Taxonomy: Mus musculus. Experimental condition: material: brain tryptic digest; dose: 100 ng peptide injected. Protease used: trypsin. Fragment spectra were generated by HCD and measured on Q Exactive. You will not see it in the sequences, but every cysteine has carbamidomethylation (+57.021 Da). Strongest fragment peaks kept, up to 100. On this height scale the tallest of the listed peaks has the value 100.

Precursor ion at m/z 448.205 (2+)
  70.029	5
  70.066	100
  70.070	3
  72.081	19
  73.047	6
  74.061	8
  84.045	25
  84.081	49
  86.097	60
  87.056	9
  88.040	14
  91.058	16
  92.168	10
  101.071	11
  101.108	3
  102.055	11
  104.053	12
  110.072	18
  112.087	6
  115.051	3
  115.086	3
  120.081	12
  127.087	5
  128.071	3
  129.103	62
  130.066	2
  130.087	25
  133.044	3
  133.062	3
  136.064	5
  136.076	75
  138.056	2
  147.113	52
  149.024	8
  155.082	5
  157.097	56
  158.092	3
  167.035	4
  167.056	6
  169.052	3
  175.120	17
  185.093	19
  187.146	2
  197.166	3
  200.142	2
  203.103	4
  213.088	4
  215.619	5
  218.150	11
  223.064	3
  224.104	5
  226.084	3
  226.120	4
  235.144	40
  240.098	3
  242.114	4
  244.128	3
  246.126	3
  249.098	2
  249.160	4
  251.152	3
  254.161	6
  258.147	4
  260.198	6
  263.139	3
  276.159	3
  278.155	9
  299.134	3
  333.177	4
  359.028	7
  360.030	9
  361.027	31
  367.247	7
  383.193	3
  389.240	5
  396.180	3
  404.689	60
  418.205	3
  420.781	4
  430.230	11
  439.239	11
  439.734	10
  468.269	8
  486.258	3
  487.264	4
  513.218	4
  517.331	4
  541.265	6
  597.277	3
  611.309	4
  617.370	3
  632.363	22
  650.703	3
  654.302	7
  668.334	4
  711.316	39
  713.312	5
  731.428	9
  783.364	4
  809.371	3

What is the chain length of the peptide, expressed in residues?
A total of 9 residues.

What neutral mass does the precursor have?
That works out to 894.395 Da: (m/z − 1.00728) × 2.

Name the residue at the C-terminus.
That is lysine (K).

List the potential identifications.
SPGGSTMMK
Reliability: confident, 99%
Close rivals: -

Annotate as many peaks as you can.
70.07 -> immonium P, 74.06 -> immonium T, 84.08 -> immonium K-NH3, 101.11 -> immonium K, 104.05 -> immonium M, 129.10 -> y1-H2O, 130.09 -> y1-NH3, 147.11 -> y1, 157.10 -> a2, 185.09 -> b2, 224.10 -> b3-H2O, 242.11 -> b3, 278.16 -> y2, 299.13 -> b4, 396.18 -> y8-NH3^2, 404.69 -> y8^2, 597.28 -> y5, 654.30 -> y6, 711.32 -> y7